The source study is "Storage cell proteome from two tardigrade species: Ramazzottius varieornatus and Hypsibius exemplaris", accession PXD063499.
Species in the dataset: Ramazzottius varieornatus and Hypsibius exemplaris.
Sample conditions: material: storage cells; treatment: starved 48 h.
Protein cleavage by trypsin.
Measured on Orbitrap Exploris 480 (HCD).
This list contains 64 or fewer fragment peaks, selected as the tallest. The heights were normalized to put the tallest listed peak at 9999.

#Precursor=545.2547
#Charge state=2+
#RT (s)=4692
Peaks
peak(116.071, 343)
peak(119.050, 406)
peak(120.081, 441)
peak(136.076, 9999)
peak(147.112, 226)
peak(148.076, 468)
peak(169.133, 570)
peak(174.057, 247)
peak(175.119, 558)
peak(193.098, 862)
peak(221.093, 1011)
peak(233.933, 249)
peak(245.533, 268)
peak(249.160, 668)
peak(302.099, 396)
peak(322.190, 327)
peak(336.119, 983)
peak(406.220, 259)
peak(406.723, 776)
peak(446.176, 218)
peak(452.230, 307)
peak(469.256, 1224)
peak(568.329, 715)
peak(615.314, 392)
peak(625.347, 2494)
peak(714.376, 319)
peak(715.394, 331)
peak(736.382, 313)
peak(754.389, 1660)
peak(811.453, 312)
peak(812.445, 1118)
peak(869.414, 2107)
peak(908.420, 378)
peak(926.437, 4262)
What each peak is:
immonium Y 136.076
y8 926.437
y5 625.347
y7 869.414
y6 754.389
y3 469.256
b2 221.093
b3 336.119
a2 193.098
y4 568.329
y1 175.119
immonium F 120.081
int. GDE 302.099
y8-H2O 908.420
y2 322.190
y6-H2O 736.382
y3-NH3 452.230
Hits:
- YGDEGVFFR, 0.99
Modified residues: none | Calculated monoisotopic mass: 1088.4927 Da | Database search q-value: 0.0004 | Neutral mass: 1088.495 Da